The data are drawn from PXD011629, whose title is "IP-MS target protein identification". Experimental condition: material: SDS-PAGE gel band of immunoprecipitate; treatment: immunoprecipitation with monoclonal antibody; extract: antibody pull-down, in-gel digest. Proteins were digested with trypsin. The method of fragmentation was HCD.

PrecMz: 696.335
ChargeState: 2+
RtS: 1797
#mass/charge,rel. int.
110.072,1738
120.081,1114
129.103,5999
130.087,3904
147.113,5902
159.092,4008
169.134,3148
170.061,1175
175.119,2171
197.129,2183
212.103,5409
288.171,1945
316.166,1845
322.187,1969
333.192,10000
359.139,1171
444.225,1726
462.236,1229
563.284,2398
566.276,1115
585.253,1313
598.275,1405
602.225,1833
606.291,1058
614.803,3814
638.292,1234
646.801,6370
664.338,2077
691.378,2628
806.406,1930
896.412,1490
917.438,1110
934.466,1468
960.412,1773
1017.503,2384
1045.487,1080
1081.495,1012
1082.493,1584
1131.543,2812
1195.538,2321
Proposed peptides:
1. VPNM[+15.9949]QDKTEWK | firm
Modified residues: oxidation on M4; Theoretical neutral mass: 1390.6551 Da; Cleavages seen: 10 of 10; Cleavage: one end was not made by the enzyme
Assigned peaks:
y1+: 147.113
y2+: 333.192
y3+: 462.236
y4+: 563.284
y5+: 691.378
y6+: 806.406
y7+: 934.466
y8+: 1081.495
y9+: 1195.538
y9++: 598.275
y10++: 646.801
b2+: 197.129
y1-H2O+: 129.103
y1-NH3+: 130.087
y2-NH3+: 316.166
y3-H2O+: 444.225
y7-NH3+: 917.438
y8-CH4SO+: 1017.503
y9-CH4SO+: 1131.543
y9-CH4SO++: 566.276
y10-CH4SO++: 614.803
y10-NH3++: 638.292
a2+: 169.134
prec-CH4SO++: 664.338
internal PN: 212.103
internal PNM[+15.9949]: 359.139
internal PNM[+15.9949]QD: 602.225
immonium W: 159.092